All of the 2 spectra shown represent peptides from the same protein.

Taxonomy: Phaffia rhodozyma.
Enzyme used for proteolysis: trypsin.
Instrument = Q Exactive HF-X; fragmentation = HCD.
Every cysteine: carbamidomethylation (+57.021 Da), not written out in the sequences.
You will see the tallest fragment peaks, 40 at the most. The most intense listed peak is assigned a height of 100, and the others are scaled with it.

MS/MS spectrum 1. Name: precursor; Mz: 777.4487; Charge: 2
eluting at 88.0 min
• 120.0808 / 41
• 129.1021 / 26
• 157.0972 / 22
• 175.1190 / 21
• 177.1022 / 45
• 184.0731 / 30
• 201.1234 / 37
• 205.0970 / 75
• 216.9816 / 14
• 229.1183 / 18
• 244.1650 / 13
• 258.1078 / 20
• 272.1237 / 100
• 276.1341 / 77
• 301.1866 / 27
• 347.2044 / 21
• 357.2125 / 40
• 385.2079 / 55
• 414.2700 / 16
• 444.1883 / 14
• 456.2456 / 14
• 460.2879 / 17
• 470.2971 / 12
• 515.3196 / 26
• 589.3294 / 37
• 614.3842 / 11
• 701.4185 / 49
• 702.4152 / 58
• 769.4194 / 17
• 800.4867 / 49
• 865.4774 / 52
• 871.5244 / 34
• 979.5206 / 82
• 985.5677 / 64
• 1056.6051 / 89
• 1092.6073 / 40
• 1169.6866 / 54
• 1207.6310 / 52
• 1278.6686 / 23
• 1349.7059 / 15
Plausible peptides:
- GVDILANAVSVTLGPK [0.99]
Peak assignments:
  129.1021 a2
  157.0972 b2
  201.1234 internal-VT
  229.1183 internal-DI
  244.1650 y2
  272.1237 b3
  301.1866 y3
  357.2125 a4
  385.2079 b4
  414.2700 y4
  515.3196 y5
  614.3842 y6
  701.4185 y7
  800.4867 y8
  871.5244 y9
  985.5677 y10
  1056.6051 y11
  1169.6866 y12
Looks chimeric with: GFAADLNYIELATR (2+), giving y1 175.1190, b2 205.0970, b3 276.1341, y3 347.2044, y4 460.2879, y5 589.3294, y6 702.4152, y7 865.4774, y8 979.5206, y9 1092.6073, y10 1207.6310, y11 1278.6686, y12 1349.7059

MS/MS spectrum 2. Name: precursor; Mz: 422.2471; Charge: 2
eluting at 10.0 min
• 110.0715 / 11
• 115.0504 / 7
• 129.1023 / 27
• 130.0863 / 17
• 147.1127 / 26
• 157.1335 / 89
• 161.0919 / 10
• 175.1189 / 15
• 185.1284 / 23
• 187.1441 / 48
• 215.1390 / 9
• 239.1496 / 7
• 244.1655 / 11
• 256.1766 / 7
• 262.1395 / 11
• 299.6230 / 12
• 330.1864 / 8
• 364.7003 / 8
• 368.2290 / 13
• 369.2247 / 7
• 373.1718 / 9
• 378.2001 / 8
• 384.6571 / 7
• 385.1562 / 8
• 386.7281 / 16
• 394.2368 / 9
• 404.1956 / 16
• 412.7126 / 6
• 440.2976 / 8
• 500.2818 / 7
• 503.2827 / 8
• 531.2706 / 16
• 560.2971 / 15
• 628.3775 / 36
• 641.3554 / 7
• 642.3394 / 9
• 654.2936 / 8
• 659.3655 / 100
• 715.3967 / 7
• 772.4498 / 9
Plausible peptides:
- AIVRPCK [0.99]
Peak assignments:
  129.1023 y1-H2O
  130.0863 y1-NH3
  147.1127 y1
  157.1335 a2
  185.1284 b2
  256.1766 internal-VR
  330.1864 y5²⁺
  386.7281 y6²⁺
  404.1956 y3
  440.2976 b4
  560.2971 y4
  642.3394 y5-NH3
  659.3655 y5
  772.4498 y6

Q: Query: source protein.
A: 60 kDa chaperonin (A0A0F7SNM6).

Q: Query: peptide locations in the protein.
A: GVDILANAVSVTLGPK (42-57), AIVRPCK (470-476).

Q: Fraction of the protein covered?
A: 23 of 577 residues covered (4%).